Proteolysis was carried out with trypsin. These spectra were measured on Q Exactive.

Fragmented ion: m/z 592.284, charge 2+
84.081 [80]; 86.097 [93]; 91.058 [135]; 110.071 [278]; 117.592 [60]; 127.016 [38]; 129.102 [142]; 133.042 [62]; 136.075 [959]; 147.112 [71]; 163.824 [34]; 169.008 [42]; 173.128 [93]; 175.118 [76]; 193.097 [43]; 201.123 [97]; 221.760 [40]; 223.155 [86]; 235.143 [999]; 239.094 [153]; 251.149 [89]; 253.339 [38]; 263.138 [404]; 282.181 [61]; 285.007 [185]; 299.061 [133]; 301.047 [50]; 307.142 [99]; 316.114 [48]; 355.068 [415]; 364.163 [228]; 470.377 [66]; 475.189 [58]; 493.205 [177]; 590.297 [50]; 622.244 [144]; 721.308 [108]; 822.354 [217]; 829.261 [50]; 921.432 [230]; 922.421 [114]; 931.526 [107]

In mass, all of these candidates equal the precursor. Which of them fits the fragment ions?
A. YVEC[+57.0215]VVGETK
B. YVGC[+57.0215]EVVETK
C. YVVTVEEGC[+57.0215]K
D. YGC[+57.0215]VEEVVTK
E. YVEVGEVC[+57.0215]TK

The answer is C.

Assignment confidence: firm, 99%
Peaks accounted for:
235.14,a2
136.08,Imm-Y
263.14,b2
921.43,y8
364.16,y3
822.35,y7
493.21,y4
622.24,y5
129.10,y1-H2O
721.31,y6
307.14,y2
201.12,internal VT
173.13,internal VT-CO
84.08,Imm-K-NH3
147.11,y1
133.04,Imm-C(cam)
316.11,internal EEG